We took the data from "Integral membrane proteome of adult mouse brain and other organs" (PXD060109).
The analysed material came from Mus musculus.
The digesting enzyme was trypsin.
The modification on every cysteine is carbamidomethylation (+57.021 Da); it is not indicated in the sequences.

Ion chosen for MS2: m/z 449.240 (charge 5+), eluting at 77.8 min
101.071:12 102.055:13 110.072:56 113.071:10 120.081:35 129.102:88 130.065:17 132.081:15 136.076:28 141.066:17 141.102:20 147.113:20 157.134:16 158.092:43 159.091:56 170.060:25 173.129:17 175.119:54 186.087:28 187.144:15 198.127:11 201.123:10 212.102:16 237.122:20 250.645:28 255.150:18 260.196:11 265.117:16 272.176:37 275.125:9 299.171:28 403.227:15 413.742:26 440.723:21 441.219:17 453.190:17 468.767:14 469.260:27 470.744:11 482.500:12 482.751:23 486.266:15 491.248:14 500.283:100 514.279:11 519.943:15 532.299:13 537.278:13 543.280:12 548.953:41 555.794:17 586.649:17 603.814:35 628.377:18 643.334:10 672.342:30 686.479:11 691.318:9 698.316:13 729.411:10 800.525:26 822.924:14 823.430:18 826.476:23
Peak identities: 500.283 y4 | 110.072 H immonium | 159.091 W immonium | 175.119 y1 | 158.092 a2 | 548.953 y14(3+) | 603.814 y10(2+) | 672.342 y11(2+) | 250.645 y4(2+) | 299.171 b3 | 186.087 b2 | 469.260 y8-17(2+) | 413.742 y7(2+) | 826.476 y7 | 628.377 y5 | 823.430 y14(2+) 13C | 586.649 y15(3+) | 173.129 internal LS-28 | 519.943 y13(3+) | 403.227 y3 | 822.924 y14(2+) | 468.767 y8-18(2+) | 101.071 Q immonium | 201.123 internal LS | 275.125 internal HH
Call: NAIWLSTIHHDQPTKPLDR, confident, 99%
Mods: none; Monoisotopic mass: 2241.1654 Da; Share of listed intensity explained: 50%; Backbone bonds with an ion: 12 of 18; Protein match: glucuronosyltransferase (Ugt2b38, Q91WH2); Organism: Mus musculus; Neutral mass: 2241.164 Da; Order taken from the database: N1-A2, T7-I8, H10-Q12, P13-T14, L17-D18